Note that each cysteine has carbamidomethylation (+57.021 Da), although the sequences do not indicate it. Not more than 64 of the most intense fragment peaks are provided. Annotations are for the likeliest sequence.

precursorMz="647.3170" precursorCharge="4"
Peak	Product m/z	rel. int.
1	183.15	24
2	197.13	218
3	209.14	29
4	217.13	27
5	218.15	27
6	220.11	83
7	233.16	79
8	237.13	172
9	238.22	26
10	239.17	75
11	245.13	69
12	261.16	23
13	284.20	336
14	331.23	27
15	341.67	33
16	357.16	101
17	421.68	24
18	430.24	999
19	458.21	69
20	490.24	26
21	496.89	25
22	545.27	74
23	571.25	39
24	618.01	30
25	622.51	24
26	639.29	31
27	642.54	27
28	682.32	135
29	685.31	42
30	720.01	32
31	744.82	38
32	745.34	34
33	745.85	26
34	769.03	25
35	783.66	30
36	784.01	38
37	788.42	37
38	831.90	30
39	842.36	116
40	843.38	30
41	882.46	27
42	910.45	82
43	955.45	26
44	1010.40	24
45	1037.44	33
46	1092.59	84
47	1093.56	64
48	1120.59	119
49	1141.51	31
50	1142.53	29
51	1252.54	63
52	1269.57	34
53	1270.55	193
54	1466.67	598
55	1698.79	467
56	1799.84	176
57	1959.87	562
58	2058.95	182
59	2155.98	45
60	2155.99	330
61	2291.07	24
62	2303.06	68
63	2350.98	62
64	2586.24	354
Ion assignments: no assignments
Interpretation: none found

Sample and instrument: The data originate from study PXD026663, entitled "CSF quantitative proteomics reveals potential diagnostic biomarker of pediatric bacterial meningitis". Source organism: Homo sapiens. Sample conditions: material: cerebrospinal fluid. Proteolytic enzyme: trypsin. Acquisition instrument: Q Exactive. Peaks come from MaxQuant's processed lists, in which most multiply charged fragments are given as 1+.